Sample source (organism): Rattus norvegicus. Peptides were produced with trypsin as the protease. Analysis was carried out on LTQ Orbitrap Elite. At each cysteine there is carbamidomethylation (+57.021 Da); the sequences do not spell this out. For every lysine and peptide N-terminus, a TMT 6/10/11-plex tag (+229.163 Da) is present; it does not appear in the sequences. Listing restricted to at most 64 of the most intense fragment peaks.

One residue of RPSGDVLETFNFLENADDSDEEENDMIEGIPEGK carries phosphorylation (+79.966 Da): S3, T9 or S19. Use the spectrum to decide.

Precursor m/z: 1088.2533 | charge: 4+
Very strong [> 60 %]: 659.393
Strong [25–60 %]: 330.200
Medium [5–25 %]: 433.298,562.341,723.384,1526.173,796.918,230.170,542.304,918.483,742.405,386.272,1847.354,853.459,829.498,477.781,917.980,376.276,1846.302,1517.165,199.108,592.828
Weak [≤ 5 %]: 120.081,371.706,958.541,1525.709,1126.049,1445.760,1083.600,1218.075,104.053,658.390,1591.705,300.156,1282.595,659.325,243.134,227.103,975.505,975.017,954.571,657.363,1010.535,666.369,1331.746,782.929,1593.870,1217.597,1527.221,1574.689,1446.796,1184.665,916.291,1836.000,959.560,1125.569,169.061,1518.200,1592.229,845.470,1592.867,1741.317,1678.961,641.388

Modification at S19 explains b11++ at 723.384, b12++ at 796.918 and b13++ at 853.459; modification at T9 does not. The site that agrees with b8++ at 542.304, b11++ at 723.384 and b12++ at 796.918 is S19 and not S3. The modification is located at S19, i.e. RPSGDVLETFNFLENADDS[+79.9663]DEEENDMIEGIPEGK.

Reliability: secure, 99%
Explained peaks: y4+ (659.39); y4++ (330.20); y2+ (433.30); y3+ (562.34); b11++ (723.38); b12++ (796.92); cleaved tag (230.17); b8++ (542.30); b14++ isotope (918.48); b5+ (742.41); b1+ (386.27); b13++ (853.46); y6+ (829.50); b7++ (477.78); b14++ (917.98); y1+ (376.28); b30++ (1846.30); int PE-CO (199.11); b9++ (592.83); immonium F (120.08); b5++ (371.71); y7+ (958.54); b11+ (1445.76); b8+ (1083.60); immonium M (104.05); int IEG (300.16); int LE (243.13); int PE (227.10); b10-H2O++ (657.36); b10++ (666.37); y4-H2O+ (641.39)